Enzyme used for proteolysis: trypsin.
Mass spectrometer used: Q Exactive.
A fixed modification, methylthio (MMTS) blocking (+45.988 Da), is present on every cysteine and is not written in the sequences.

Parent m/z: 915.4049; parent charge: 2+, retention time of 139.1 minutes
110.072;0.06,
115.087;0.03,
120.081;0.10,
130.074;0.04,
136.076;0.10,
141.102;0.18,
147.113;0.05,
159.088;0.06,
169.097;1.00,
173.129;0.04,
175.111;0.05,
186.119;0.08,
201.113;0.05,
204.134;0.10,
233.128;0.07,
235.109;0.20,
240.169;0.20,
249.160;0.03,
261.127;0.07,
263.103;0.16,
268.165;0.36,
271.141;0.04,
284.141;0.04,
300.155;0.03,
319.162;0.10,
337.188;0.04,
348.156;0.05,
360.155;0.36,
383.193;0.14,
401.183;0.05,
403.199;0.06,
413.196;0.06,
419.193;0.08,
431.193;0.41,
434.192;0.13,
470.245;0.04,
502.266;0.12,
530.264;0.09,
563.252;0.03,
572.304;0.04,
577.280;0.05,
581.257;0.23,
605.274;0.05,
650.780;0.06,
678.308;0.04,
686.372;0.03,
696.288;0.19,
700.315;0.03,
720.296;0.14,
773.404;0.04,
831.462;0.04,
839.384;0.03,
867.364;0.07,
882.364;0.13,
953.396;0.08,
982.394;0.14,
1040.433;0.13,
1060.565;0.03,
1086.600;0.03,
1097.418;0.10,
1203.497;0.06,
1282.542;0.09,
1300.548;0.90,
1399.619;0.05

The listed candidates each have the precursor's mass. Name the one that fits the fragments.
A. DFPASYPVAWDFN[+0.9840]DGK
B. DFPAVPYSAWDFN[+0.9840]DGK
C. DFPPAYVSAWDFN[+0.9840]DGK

Best fit: B

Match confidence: 99%
Assigned peaks: 147.113 is y1, 204.134 is y2, 319.162 is y3, 434.192 is y4, 581.257 is y5, 696.288 is y6, 882.364 is y7, 953.396 is y8, 1040.433 is y9, 1203.497 is y10, 1300.548 is y11, 650.780 is y11 2+, 1399.619 is y12, 700.315 is y12 2+, 263.103 is b2, 360.155 is b3, 431.193 is b4, 530.264 is b5, 563.252 is y5-H2O, 1282.542 is y11-H2O, 235.109 is a2, 403.199 is a4, 502.266 is a5, 141.102 is int. PA-CO, 169.097 is int. PA, 268.165 is int. PAV, 348.156 is int. PYS, 419.193 is int. PYSA, 605.274 is int. PYSAW, 720.296 is int. PYSAWD, 120.081 is immonium F, 136.076 is immonium Y